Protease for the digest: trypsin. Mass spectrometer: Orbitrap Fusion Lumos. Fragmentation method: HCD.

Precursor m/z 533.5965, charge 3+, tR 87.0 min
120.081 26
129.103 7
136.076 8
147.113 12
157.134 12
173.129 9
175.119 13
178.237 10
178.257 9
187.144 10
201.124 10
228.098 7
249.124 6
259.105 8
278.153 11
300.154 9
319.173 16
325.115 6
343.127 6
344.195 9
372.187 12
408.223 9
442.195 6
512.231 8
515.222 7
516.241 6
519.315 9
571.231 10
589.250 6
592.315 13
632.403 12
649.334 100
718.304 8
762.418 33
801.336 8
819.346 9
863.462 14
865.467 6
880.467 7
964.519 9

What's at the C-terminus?
K, that is, lysine.

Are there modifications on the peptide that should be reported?
The answer is no.

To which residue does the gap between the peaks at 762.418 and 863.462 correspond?
That is a gap of 101.044, so it matches threonine (T) (residue mass 101.048).

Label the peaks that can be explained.
y6 = 649.334, y7 = 762.418, Imm-F = 120.081, y8 = 863.462, y5 = 592.315, internal IGSN = 372.187, y1 = 147.113, y2 = 278.153, b6-H2O = 571.231, b8-H2O = 819.346, b7-H2O = 718.304, internal GSN = 259.105, y1-H2O = 129.103, b5-H2O = 442.195, b4-H2O = 343.127, internal FT = 249.124, b6 = 589.250

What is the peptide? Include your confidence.
DGTSVEFTIGSNIMK
Confidence: secure, 99%

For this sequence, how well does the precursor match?
m/z calculated: 533.5959. Resulting error: +1.2 ppm.

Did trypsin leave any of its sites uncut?
None present.